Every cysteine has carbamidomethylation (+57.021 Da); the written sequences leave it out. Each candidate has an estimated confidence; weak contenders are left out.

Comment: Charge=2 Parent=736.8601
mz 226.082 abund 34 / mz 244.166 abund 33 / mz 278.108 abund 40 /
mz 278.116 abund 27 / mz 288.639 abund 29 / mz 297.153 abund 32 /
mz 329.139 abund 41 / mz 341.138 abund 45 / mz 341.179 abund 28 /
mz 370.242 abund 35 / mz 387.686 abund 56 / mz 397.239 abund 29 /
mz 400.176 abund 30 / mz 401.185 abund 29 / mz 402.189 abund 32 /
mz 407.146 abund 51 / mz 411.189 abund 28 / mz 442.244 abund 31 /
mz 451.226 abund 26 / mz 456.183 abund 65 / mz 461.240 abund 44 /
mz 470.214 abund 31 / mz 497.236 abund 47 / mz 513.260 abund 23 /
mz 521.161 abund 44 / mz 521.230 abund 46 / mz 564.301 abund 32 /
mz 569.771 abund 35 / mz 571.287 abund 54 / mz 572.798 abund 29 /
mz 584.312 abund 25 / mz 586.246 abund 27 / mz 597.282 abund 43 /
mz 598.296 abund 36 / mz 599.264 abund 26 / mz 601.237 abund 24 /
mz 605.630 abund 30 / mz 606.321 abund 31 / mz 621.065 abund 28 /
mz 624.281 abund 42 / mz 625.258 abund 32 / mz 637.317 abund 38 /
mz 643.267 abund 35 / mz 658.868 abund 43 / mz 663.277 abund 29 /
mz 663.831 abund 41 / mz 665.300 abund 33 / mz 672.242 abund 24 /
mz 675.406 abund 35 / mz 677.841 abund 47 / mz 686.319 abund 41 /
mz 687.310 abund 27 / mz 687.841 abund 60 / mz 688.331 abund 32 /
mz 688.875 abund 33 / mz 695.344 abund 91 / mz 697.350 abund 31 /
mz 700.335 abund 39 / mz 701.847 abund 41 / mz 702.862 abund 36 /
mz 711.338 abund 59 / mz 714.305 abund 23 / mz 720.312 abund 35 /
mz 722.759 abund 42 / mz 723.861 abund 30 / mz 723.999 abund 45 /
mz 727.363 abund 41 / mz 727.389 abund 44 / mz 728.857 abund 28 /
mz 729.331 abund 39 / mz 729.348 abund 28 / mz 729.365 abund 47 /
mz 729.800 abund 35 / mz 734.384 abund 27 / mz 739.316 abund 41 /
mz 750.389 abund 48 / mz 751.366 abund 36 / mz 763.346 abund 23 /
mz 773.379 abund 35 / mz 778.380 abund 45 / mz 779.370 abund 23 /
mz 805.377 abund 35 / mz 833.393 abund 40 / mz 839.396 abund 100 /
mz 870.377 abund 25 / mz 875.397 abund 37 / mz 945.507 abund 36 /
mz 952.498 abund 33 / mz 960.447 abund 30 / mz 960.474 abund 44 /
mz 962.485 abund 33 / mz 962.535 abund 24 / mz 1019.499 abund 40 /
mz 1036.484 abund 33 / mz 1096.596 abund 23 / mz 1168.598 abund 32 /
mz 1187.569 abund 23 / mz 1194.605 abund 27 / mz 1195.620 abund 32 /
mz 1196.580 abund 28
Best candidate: AEQALQHPFFER (0.40); alternatively YNELLQSYQWK with an M+1 precursor (0.10)
Neutral mass: 1471.706 Da
Fragment matches, assuming the first:
451.226 → y_3+
598.296 → y_4+
695.344 → y_5+
960.474 → y_7+
572.798 → y_9++
329.139 → b_3+
400.176 → b_4+
513.260 → b_5+
778.380 → b_7+
624.281 → b_6-NH3+

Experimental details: Sample details: organism: Macaca fascicularis; material: sperm. The proteins underwent trypsin digestion. Acquisition instrument: timsTOF Pro.